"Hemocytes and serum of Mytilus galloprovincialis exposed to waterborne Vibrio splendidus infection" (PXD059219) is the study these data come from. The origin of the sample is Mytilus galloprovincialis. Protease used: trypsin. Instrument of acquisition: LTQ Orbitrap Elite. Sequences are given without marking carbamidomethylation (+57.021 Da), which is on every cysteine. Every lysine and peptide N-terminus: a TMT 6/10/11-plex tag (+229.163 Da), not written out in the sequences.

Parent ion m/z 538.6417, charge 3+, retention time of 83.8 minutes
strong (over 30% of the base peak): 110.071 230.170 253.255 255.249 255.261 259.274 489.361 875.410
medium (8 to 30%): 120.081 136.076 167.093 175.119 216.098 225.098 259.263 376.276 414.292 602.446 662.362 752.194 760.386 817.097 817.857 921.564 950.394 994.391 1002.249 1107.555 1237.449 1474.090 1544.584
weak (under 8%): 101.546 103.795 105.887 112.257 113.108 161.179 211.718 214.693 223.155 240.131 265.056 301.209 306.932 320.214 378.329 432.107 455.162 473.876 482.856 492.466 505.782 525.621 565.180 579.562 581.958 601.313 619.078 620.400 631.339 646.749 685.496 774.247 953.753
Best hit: ALCGEDHIIK [0.99]
Modifications: only the fixed ones
Chemical formula: C65[13C]8H122N16[15N]2O20S
Calculated mass: 1612.9013 Da
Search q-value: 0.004
Observed mass: 1612.903 Da
Peak annotations: immonium H at 110.071, intact tag at 230.170, b1 at 301.209, y1 at 376.276, b2 at 414.292, y2 at 489.361, y3 at 602.446, b4 at 631.339, b5 at 760.386, b6 at 875.410, b8-H2O at 1107.555